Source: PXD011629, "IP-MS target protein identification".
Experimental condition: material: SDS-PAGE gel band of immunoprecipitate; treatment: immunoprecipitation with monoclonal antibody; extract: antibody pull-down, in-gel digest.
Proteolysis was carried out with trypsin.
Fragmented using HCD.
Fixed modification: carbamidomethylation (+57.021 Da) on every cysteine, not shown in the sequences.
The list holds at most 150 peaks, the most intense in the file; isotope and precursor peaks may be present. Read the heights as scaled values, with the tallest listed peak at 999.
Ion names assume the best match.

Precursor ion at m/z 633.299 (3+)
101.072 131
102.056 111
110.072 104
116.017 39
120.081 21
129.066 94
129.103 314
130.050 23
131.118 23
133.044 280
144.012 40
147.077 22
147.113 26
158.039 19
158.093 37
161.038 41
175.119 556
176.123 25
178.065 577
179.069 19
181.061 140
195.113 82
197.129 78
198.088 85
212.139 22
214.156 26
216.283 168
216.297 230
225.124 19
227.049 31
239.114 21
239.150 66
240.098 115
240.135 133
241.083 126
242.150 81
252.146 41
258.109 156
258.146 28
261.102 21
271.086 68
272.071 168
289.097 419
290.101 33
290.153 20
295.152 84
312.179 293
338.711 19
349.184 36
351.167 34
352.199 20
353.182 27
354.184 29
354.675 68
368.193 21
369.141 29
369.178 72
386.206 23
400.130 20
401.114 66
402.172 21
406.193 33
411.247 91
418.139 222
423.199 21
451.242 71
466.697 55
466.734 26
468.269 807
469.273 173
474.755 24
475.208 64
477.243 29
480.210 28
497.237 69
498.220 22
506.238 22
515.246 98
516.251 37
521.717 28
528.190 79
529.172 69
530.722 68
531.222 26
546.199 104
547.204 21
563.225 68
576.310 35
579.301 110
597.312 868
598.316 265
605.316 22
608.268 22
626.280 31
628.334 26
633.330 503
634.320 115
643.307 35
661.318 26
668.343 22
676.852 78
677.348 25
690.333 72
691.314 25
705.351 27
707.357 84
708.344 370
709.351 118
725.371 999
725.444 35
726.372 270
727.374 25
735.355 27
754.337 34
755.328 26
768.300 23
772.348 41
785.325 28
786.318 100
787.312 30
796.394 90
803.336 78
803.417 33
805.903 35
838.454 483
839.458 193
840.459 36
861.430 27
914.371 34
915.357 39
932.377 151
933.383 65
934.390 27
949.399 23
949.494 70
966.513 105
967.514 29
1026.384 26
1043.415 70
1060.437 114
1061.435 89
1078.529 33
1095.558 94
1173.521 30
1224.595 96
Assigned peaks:
- y1 +R, 175.119
- y2 +H, 312.179
- y3 +V, 411.247
- y4 +G, 468.269
- y5 +E, 597.312
- y6 +Q, 725.371
- y7 +L, 838.454
- y8 +Q, 966.513
- y9 +E, 1095.558
- y10 +E, 1224.595
- y11²⁺ +K, 676.852
- b2 +CQ, 289.097
- b3 +E, 418.139
- b4 +Q, 546.199
- b6 +KE, 803.336
- b6²⁺, 402.172
- b7 +E, 932.377
- b7²⁺, 466.697
- b8 +Q, 1060.437
- b8²⁺, 530.722
- b9 +L, 1173.521
- y1-NH3, 158.093
- y2-NH3, 295.152
- y4-NH3, 451.242
- y5-H2O, 579.301
- y5-H2O²⁺, 290.153
- y6-H2O, 707.357
- y6-NH3, 708.344
- y6-H2O²⁺, 354.184
- y6-NH3²⁺, 354.675
- y8-NH3, 949.494
- y8-H2O²⁺, 474.755
- y9-NH3, 1078.529
- y11-NH3²⁺, 668.343
- y13-H2O²⁺, 796.394
- b2-H2O, 271.086
- b2-NH3, 272.071
- b3-H2O, 400.130
- b3-NH3, 401.114
- b4-H2O, 528.190
- b4-NH3, 529.172
- b6-H2O, 785.325
- b7-H2O, 914.371
- b7-NH3, 915.357
- b8-NH3, 1043.415
- b8-H2O²⁺, 521.717
- a1, 133.044
- a2, 261.102
- internal QL-CO, 214.156
- internal QE-H2O, 240.098
- internal KE-H2O, 240.135
- internal QL, 242.150
- internal QE, 258.109
- internal KE, 258.146
- internal EQK-H2O, 368.193
- internal EQK, 386.206
- internal EGVH, 423.199
- internal EQKE, 515.246
- imm(Q), 101.072
- imm(E), 102.056
- imm(H), 110.072
- y1 M+1, 176.123
- b2 M+1, 290.101
- y4 M+1, 469.273
- internal EQKE M+1, 516.251
- b8²⁺ M+1, 531.222
- b4 M+1, 547.204
- y5 M+1, 598.316
- y6-NH3 M+1, 709.351
- y6 M+1, 726.372
- y6 M+2, 727.374
- y7 M+1, 839.458
- y7 M+2, 840.459
- b7 M+1, 933.383
- b7 M+2, 934.390
- y8 M+1, 967.514
- b8 M+1, 1061.435
Suggested sequence: CQEQKEEQLQEGVHR
Certainty: 99%
Molecular formula: C76H124N26O29S
Theoretical neutral mass: 1896.8748 Da
Matched intensity: 70%
Backbone bonds with an ion: 13 of 14
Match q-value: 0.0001
Neutral mass: 1896.875 Da